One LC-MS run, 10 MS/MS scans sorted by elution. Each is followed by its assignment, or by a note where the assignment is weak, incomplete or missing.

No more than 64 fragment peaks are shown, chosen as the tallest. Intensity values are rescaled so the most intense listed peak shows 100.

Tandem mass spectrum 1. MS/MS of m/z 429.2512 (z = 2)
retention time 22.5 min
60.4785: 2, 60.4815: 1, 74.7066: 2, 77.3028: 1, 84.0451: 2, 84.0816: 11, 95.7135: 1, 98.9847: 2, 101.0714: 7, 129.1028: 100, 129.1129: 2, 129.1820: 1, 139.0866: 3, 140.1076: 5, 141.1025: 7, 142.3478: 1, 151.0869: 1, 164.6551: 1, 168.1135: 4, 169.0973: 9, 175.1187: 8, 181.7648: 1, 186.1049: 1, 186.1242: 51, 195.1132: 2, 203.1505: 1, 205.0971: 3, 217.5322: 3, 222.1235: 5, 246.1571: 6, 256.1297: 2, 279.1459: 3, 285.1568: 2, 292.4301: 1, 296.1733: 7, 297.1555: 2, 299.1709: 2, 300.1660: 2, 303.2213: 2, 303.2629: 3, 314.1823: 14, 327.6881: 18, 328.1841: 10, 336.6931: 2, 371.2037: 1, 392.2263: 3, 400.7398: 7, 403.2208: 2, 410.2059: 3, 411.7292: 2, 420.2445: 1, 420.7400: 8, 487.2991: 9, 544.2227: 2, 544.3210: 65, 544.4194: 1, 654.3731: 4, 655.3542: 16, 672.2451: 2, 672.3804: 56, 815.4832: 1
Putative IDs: {"GKQGGK[Propionyl]AR": "highly likely"}
Theoretical neutral mass: 856.4879 Da | Precursor error: -0.1 ppm | Intensity explained: 61%
Peaks accounted for: 544.3210 y5, 672.3804 y6, 186.1242 b2, 655.3542 y6-NH3, 314.1823 b3, 84.0816 imm(K-NH3), 328.1841 y6-NH3^2, 487.2991 y4, 169.0973 b2-NH3, 420.7400 p-NH3^2, 175.1187 y1, 400.7398 y7^2, 296.1733 b3-H2O, 101.0714 imm(Q), 246.1571 y2, 168.1135 b2-H2O, 392.2263 y7-NH3^2, 84.0451 imm(Q-NH3), 297.1555 b3-NH3, 299.1709 int GGK[Propionyl], 129.1129 imm(R), 336.6931 y6^2, 371.2037 b4, 420.2445 p-H2O^2, 186.1049 b4^2

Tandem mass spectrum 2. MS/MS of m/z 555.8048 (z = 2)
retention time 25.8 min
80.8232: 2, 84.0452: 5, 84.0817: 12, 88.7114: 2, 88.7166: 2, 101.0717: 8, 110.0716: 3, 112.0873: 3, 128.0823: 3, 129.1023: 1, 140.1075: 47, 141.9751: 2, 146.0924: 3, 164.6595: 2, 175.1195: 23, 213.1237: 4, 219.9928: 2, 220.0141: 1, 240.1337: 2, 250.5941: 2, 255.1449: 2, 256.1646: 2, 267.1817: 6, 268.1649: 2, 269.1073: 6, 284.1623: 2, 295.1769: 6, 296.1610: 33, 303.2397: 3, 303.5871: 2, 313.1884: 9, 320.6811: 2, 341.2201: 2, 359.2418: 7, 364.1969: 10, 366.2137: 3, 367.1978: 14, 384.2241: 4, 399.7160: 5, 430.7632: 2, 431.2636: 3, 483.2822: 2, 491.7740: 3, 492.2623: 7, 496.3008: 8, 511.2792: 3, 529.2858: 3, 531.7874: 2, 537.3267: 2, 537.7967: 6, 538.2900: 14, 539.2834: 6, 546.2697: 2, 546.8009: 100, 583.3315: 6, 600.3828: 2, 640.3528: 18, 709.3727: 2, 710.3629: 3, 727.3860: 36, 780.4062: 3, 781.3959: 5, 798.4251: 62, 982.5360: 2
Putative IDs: {"QK[Propionyl]ASGSHK[Propionyl]R": "highly likely"}
Theoretical neutral mass: 1109.5942 Da | Precursor error: +0.8 ppm | Intensity explained: 70%
Peaks accounted for: 546.8009 p-H2O^2, 798.4251 y7, 727.3860 y6, 296.1610 b2-NH3, 175.1195 y1, 640.3528 y5, 367.1978 b3-NH3, 364.1969 y6^2, 313.1884 b2, 101.0717 a1, 496.3008 y3, 359.2418 y2, 295.1769 b2-H2O, 583.3315 y4, 781.3959 y7-NH3, 399.7160 y7^2, 84.0452 imm(Q-NH3), 384.2241 b3, 491.7740 y8^2, 710.3629 y6-NH3, 366.2137 b3-H2O, 780.4062 y7-H2O, 110.0716 imm(H), 112.0873 imm(R-NH3), 982.5360 y8, 320.6811 y5^2, 256.1646 int K[Propionyl]A, 709.3727 y6-H2O

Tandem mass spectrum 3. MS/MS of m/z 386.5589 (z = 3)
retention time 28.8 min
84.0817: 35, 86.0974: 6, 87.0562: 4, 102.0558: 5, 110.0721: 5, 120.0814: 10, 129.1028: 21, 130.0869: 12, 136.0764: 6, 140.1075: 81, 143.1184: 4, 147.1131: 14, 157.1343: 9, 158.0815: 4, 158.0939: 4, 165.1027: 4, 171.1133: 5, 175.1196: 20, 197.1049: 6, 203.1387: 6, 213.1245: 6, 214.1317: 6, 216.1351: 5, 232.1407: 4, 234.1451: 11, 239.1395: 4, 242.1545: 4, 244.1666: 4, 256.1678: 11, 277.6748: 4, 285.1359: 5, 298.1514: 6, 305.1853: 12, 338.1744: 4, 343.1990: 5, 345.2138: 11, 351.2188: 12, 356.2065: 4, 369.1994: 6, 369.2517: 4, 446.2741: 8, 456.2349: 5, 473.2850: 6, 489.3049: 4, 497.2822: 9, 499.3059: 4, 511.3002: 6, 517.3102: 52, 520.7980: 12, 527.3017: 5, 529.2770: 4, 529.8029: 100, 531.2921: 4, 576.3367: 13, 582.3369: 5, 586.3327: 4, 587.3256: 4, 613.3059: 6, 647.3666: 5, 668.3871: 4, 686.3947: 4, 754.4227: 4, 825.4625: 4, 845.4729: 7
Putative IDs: {"VGRPTASK[Propionyl]ASK": "highly likely"}
Theoretical neutral mass: 1156.6564 Da | Precursor error: -1.3 ppm | Intensity explained: 40%
Peaks accounted for: 529.8029 y10^2, 84.0817 imm(K-NH3), 129.1028 a2, 147.1131 y1, 576.3367 y5, 130.0869 y1-NH3, 520.7980 y10-H2O^2, 305.1853 y3, 234.1451 y2, 497.2822 b10-H2O^2, 845.4729 y8, 511.3002 b5, 582.3369 b6, 216.1351 y2-H2O, 343.1990 int ASK[Propionyl], 489.3049 y4

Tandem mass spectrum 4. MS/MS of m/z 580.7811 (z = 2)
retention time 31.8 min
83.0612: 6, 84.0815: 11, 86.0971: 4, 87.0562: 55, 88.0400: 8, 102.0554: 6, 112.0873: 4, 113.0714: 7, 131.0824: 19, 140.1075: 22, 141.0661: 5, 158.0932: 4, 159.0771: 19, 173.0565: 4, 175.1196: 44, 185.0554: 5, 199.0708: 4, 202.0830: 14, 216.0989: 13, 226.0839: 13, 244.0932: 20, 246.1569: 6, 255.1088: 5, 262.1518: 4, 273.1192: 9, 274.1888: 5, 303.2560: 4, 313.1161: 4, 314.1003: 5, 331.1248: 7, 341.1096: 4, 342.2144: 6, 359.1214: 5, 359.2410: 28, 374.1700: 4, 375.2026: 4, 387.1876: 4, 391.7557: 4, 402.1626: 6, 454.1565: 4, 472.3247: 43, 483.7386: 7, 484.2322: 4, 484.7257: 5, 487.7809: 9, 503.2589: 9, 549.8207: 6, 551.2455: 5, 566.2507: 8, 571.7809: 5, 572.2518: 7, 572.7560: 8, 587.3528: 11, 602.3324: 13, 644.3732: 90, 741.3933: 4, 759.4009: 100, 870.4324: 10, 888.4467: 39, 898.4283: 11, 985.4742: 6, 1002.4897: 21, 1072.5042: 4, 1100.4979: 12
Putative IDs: {"ASNEDGDIK[Propionyl]R": "highly likely"}
Theoretical neutral mass: 1159.5469 Da | Precursor error: +0.6 ppm | Intensity explained: 76%
Peaks accounted for: 759.4009 y6, 644.3732 y5, 87.0562 imm(N), 175.1196 y1, 472.3247 y3, 888.4467 y7, 359.2410 y2, 1002.4897 y8, 244.0932 int NE, 131.0824 a2, 159.0771 b2, 202.0830 int SN, 216.0989 int NE-CO, 226.0839 int NE-H2O, 587.3528 y4, 870.4324 y7-H2O, 273.1192 b3, 88.0400 imm(D), 331.1248 int SNE, 342.2144 y2-NH3, 402.1626 b4, 102.0554 imm(E), 255.1088 b3-H2O, 484.7257 b9-H2O^2, 359.1214 int NED, 571.7809 p-H2O^2, 141.0661 b2-H2O, 341.1096 int NED-H2O, 374.1700 a4, 173.0565 int DG, 158.0932 y1-NH3, 741.3933 y6-H2O, 86.0971 imm(L/I), 313.1161 int SNE-H2O, 112.0873 imm(R-NH3)

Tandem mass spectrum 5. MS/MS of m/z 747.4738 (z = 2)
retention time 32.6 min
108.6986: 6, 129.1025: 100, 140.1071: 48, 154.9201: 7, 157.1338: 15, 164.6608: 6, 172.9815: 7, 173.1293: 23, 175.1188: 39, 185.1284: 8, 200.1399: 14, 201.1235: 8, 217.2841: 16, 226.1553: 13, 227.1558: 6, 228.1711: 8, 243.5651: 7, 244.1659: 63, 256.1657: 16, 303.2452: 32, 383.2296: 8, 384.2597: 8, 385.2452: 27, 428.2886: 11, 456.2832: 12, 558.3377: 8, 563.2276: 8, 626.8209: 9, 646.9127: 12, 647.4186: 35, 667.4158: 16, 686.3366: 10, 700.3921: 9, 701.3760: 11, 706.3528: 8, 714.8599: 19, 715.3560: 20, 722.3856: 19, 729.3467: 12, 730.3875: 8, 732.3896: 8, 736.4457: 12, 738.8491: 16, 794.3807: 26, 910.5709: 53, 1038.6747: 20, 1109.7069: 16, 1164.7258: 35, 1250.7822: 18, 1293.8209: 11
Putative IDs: {"TVK[Propionyl]AKPVKASK[Propionyl]PK": "more likely than not", "TVK[Propionyl]AKPVK[Propionyl]ASKPK": "less likely"}
Peaks accounted for under the best match: 129.1025 y1-H2O, 244.1659 y2, 910.5709 y8, 647.4186 y11^2, 385.2452 b3, 173.1293 a2, 1038.6747 y9, 1250.7822 b11, 667.4158 int PVKASK[Propionyl], 1109.7069 y10, 226.1553 y2-H2O, 456.2832 b4, 1293.8209 y11, 428.2886 y3, 384.2597 int K[Propionyl]AK, 201.1235 b2

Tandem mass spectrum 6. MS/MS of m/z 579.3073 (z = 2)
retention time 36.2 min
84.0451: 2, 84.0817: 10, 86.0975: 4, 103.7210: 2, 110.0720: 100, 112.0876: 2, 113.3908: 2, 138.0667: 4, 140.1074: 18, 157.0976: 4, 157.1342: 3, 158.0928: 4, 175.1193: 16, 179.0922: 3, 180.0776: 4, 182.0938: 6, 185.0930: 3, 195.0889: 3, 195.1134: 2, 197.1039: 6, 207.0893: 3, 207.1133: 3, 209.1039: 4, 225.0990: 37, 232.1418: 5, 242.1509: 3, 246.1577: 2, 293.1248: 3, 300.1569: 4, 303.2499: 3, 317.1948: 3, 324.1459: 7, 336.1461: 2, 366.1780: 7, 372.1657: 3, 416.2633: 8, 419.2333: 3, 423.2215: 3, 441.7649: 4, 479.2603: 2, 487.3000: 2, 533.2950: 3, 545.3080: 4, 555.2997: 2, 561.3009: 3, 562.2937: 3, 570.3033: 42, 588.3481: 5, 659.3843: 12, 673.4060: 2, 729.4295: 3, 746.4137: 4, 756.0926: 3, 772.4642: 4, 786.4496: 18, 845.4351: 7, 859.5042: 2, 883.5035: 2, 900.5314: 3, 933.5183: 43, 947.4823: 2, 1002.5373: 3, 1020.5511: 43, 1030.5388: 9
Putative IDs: {"HSFGK[Propionyl]EGK[Propionyl]R": "highly likely"}
Theoretical neutral mass: 1156.5989 Da | Precursor error: +1.0 ppm | Intensity explained: 64%
Peaks accounted for: 110.0720 imm(H), 1020.5511 y8, 933.5183 y7, 570.3033 p-H2O^2, 225.0990 b2, 786.4496 y6, 175.1193 y1, 416.2633 y3, 197.1039 a2, 545.3080 y4, 158.0928 y1-NH3, 1002.5373 y8-H2O, 242.1509 int GK[Propionyl], 729.4295 y5, 207.0893 b2-H2O, 372.1657 b3, 112.0876 imm(R-NH3), 84.0451 imm(E-H2O)

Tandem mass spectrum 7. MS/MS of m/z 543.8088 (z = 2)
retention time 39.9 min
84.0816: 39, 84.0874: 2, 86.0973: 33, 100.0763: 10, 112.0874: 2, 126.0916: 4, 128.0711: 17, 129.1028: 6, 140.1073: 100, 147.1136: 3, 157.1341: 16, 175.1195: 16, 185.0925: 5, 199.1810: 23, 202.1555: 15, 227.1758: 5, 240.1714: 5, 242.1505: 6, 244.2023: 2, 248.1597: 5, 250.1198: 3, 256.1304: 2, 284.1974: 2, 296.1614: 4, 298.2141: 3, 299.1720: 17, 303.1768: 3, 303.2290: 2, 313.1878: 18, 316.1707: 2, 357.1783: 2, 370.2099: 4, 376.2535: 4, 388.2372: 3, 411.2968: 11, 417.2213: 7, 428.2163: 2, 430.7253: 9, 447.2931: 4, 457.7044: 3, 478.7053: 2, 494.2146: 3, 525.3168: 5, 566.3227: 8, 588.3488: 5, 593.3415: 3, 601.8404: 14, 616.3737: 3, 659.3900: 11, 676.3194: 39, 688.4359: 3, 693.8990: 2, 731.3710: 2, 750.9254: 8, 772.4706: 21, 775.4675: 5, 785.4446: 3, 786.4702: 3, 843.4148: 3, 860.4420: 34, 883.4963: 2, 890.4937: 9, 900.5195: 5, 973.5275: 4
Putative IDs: {"LLK[Propionyl]MQNQR": "highly likely"}
Theoretical neutral mass: 1085.6015 Da | Precursor error: +1.4 ppm | Intensity explained: 31%
Peaks accounted for: 676.3194 y5, 860.4420 y6, 86.0973 imm(L/I), 199.1810 a2, 175.1195 y1, 411.2968 b3, 430.7253 y6^2, 417.2213 y3, 227.1758 b2, 525.3168 b4-NH3, 973.5275 y7, 303.1768 y2, 843.4148 y6-NH3, 112.0874 imm(R-NH3)

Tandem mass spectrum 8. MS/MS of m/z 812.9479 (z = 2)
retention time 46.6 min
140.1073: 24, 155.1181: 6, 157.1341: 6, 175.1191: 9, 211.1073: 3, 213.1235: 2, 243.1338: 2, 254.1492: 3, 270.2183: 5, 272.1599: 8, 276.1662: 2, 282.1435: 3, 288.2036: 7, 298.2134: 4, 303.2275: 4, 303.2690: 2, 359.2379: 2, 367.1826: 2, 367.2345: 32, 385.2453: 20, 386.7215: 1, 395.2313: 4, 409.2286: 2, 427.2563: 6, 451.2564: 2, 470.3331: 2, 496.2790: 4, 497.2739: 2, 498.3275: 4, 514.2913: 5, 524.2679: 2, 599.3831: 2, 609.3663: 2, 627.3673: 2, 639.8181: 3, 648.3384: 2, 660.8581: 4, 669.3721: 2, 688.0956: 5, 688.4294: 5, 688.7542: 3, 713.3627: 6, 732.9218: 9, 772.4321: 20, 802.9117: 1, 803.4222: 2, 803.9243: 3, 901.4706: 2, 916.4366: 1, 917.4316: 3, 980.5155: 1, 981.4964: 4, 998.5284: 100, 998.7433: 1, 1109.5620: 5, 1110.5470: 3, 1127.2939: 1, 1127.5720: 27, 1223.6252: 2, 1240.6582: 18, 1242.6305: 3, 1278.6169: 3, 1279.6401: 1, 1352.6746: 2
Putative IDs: {"LSK[Propionyl]LEPEPNTK[Propionyl]TR": "highly likely"}
Theoretical neutral mass: 1623.8832 Da | Precursor error: -1.2 ppm | Intensity explained: 69%
Peaks accounted for: 998.5284 y8, 367.2345 b3-H2O, 1127.5720 y9, 772.4321 y6, 385.2453 b3, 1240.6582 y10, 175.1191 y1, 272.1599 int SK[Propionyl], 427.2563 int K[Propionyl]LE, 270.2183 int K[Propionyl]L-CO, 514.2913 int SK[Propionyl]LE, 1109.5620 y9-H2O, 298.2134 int K[Propionyl]L, 498.3275 b4, 981.4964 y8-NH3, 254.1492 int SK[Propionyl]-H2O, 1110.5470 y9-NH3, 1223.6252 y10-NH3, 276.1662 y2, 243.1338 int LE, 470.3331 a4, 627.3673 b5, 609.3663 b5-H2O, 901.4706 y7, 524.2679 b9-NH3^2, 497.2739 int PNTK[Propionyl], 980.5155 y8-H2O, 386.7215 y6^2

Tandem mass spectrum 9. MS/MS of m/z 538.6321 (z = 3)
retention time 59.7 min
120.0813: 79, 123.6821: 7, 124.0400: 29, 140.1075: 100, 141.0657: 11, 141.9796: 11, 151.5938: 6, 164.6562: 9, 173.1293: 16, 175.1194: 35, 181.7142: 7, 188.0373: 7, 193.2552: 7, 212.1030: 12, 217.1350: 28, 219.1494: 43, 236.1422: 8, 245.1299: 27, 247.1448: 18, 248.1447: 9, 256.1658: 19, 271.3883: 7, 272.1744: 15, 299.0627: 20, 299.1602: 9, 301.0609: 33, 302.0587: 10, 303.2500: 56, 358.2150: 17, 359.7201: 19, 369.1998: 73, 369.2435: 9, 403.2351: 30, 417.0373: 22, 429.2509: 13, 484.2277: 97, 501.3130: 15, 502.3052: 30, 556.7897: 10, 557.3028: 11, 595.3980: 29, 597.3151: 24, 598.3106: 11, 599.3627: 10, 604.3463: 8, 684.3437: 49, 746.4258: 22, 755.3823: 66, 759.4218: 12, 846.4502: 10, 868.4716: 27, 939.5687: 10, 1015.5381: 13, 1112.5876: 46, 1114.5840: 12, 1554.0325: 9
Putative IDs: {"VFAK[Propionyl]PFLASLDGHR": "highly likely"}
Theoretical neutral mass: 1612.8726 Da | Precursor error: +1.2 ppm | Intensity explained: 58%
Peaks accounted for: 484.2277 y4, 120.0813 imm(F), 369.1998 y3, 755.3823 y7, 684.3437 y6, 1112.5876 y10, 219.1494 a2, 175.1194 y1, 502.3052 b4, 403.2351 int FAK[Propionyl], 217.1350 int PF-CO, 245.1299 int PF, 868.4716 y8, 597.3151 y5, 746.4258 b6, 256.1658 int AK[Propionyl], 247.1448 b2, 358.2150 int PFL, 1015.5381 y9, 429.2509 int K[Propionyl]PF, 599.3627 b5, 299.1602 y5^2

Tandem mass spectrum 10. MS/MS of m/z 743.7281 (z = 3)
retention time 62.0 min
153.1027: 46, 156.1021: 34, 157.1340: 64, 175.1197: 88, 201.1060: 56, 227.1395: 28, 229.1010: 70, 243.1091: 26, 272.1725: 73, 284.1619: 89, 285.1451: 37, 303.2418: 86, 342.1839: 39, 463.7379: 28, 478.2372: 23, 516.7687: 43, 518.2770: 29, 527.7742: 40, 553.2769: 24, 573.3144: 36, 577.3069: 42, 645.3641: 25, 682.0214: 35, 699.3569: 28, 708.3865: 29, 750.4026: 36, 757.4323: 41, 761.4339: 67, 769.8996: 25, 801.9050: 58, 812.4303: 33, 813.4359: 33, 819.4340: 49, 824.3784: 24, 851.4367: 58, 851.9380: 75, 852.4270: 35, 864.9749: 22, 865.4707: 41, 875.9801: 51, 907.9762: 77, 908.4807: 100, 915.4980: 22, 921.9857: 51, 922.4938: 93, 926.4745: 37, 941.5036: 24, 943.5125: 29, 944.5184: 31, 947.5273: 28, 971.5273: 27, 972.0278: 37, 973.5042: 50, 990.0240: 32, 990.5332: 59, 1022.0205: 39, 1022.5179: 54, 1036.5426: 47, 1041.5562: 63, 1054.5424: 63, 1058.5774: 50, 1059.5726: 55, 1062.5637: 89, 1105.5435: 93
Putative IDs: {"AIPMLVDVLQDTRQEPM[Oxidation]VR via the M+2 peak": "highly likely"}
Theoretical neutral mass: 2226.1501 Da | Intensity explained: 32%
Peaks accounted for: 908.4807 y15^2 M+1, 175.1197 y1, 907.9762 y15^2, 851.9380 y14^2 M+1, 157.1340 a2, 990.5332 y17-CH4SO^2 M+1, 801.9050 y13^2, 851.4367 y14^2, 1022.5179 y17^2 M+1, 875.9801 y15-CH4SO^2, 973.5042 y16^2, 819.4340 y14-CH4SO^2, 516.7687 y8^2, 1022.0205 y17^2, 990.0240 y17-CH4SO^2, 518.2770 y4, 769.8996 y13-CH4SO^2, 941.5036 y16-CH4SO^2

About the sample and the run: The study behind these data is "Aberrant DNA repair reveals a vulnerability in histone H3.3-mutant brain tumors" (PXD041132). The sample derives from Homo sapiens. Sample details: strain: U2OS; material: cells (histone gel bands from total extract). Proteins were proteolysed with trypsin. Acquired on Q Exactive HF with HCD.